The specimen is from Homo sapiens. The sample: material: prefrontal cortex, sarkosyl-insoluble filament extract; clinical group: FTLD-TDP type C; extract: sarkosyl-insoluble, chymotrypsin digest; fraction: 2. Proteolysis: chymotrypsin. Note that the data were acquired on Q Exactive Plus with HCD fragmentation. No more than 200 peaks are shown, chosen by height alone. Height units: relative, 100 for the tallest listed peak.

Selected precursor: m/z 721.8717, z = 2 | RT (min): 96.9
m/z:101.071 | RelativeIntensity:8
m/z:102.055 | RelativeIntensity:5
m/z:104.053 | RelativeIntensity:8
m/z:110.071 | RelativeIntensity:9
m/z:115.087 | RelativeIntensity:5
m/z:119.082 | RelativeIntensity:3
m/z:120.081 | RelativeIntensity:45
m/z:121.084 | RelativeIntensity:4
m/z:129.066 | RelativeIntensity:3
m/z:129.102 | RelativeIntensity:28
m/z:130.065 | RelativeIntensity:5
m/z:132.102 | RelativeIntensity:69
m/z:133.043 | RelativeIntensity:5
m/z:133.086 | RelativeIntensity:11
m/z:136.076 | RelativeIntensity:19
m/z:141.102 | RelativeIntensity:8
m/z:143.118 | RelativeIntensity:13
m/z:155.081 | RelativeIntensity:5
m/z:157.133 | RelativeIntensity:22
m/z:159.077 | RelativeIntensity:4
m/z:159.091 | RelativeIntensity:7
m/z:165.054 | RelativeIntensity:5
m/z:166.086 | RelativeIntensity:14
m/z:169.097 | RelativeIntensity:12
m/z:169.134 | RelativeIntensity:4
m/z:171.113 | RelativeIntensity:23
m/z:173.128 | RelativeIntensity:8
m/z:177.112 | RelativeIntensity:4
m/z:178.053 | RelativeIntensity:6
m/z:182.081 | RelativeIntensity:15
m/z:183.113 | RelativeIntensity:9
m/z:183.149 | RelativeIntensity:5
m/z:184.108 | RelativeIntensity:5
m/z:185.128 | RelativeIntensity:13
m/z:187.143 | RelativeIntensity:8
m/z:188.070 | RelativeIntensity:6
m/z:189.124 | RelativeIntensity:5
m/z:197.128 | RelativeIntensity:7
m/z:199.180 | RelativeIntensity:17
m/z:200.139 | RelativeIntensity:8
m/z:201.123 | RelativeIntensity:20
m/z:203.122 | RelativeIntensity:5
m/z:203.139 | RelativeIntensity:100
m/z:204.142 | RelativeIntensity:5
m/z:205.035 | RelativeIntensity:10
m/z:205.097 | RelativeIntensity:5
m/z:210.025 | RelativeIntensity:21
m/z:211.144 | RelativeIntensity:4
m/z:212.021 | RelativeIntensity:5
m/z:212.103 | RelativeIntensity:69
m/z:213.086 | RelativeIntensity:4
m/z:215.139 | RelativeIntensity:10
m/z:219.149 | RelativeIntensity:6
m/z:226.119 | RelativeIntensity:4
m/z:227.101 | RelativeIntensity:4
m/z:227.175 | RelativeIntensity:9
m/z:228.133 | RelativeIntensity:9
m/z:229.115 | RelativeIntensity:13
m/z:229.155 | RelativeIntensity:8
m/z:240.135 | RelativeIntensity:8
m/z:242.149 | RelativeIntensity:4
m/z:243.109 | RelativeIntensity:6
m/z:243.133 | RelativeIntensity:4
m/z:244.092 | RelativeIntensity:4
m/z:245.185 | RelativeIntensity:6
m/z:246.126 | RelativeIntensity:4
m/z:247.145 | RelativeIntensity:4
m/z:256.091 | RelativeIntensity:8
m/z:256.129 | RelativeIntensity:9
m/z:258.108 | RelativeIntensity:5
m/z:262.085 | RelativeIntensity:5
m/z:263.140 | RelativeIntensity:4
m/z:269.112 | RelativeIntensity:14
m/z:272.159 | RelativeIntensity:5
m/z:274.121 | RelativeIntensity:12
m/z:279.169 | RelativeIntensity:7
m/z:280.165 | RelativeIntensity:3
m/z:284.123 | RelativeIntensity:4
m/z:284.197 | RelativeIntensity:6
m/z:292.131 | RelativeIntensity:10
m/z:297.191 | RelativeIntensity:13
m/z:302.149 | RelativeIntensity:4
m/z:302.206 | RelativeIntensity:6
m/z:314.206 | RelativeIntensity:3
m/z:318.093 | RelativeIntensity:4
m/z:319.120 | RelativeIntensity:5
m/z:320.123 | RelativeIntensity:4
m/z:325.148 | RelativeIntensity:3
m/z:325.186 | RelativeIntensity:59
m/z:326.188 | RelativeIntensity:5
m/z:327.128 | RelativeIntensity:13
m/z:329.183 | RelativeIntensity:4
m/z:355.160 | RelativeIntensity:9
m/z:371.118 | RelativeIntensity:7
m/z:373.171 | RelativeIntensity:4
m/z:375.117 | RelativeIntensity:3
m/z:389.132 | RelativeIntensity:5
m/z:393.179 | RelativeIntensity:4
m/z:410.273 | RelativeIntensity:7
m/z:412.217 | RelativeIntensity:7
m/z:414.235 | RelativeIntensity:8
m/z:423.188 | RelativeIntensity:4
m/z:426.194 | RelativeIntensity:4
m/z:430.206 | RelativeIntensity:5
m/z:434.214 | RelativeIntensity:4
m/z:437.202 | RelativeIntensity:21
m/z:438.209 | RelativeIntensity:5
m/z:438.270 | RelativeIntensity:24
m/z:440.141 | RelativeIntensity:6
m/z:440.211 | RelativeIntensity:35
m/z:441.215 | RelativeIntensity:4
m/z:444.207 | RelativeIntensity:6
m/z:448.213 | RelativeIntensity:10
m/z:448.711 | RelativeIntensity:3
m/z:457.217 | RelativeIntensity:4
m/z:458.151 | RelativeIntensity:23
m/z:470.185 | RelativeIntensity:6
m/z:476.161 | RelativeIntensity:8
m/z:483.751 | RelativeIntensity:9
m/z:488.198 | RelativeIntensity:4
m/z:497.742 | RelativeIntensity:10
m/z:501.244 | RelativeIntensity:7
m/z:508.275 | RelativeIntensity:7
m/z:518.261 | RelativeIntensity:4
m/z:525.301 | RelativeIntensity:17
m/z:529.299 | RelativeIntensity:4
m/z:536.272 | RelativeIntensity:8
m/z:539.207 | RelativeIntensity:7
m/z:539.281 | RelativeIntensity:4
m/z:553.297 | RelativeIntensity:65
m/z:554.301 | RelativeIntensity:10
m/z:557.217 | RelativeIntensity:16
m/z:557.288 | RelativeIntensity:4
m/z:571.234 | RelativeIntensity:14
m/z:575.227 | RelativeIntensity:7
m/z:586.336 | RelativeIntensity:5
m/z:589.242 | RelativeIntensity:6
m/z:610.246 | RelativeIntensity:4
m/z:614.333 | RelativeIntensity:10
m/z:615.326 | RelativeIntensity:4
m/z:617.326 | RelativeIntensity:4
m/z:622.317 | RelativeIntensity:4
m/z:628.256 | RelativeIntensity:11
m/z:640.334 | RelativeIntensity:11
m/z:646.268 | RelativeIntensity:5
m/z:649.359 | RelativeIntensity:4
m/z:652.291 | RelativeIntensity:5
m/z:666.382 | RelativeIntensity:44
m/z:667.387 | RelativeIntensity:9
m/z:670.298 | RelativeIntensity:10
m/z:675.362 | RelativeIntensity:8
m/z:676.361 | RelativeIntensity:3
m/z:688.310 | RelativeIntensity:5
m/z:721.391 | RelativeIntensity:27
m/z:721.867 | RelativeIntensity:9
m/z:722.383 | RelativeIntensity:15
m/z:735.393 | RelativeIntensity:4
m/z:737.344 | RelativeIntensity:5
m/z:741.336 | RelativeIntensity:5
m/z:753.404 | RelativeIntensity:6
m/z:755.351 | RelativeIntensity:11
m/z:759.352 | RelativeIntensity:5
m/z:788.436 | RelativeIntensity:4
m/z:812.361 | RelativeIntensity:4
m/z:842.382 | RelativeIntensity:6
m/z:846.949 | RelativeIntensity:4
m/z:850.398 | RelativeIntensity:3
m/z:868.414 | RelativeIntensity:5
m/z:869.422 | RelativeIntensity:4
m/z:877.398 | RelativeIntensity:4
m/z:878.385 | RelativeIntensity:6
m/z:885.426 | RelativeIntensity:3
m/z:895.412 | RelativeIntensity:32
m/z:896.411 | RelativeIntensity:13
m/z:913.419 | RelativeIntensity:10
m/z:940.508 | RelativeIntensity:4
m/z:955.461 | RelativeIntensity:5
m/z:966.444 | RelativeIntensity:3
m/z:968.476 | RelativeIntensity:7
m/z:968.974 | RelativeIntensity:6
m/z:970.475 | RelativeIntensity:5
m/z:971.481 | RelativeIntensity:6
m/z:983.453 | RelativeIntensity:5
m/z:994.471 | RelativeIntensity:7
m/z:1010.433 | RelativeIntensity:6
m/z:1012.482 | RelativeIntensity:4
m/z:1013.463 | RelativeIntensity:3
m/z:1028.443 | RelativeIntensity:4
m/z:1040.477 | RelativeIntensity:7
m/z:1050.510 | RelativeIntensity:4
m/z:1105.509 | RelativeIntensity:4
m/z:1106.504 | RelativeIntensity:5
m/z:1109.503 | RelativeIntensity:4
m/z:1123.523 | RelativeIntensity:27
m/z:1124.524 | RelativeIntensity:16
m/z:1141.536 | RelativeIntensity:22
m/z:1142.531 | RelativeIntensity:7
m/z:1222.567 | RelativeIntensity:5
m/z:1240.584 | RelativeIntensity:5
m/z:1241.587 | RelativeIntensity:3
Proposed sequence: LDPNILSDDGTVAL [99%]
Monoisotopic mass: 1441.7300 Da; Cleavages seen: 10 of 13; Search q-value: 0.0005; Protein match: Prolyl endopeptidase (PREP, P48147); Position in protein: 114-127; Neutral mass: 1441.729 Da; Order taken from the database: L1-D2, P3-N4
Peak identities:
m/z 132.102: y1+
m/z 185.128: y2-H2O+
m/z 201.123: a2+
m/z 203.139: y2+
m/z 204.142: y2+ isotope
m/z 229.115: b2+
m/z 272.159: int. TVA
m/z 284.197: y3-H2O+
m/z 302.206: y3+
m/z 314.206: int. ILS
m/z 318.093: int. SDD
m/z 325.186: int. PNI
m/z 326.188: int. PNI isotope
m/z 327.128: int. DPN
m/z 329.183: int. GTVA
m/z 373.171: int. DGTV
m/z 389.132: int. DDGT
m/z 412.217: a4+
m/z 423.188: b4-NH3+
m/z 438.270: int. PNIL
m/z 440.211: b4+
m/z 441.215: b4+ isotope
m/z 525.301: a5+
m/z 536.272: b5-NH3+
m/z 553.297: b5+
m/z 554.301: b5+ isotope
m/z 557.288: y6-H2O+
m/z 649.359: b6-NH3+
m/z 666.382: b6+
m/z 667.387: b6+ isotope
m/z 721.867: parent++
m/z 735.393: b7-H2O+
m/z 753.404: b7+
m/z 759.352: y8-H2O+
m/z 966.444: b9-NH3+
m/z 983.453: b9+
m/z 1040.477: b10+
m/z 1123.523: b11-H2O+
m/z 1124.524: b11-H2O+ isotope
m/z 1141.536: b11+
m/z 1142.531: b11+ isotope
m/z 1240.584: b12+
m/z 1241.587: b12+ isotope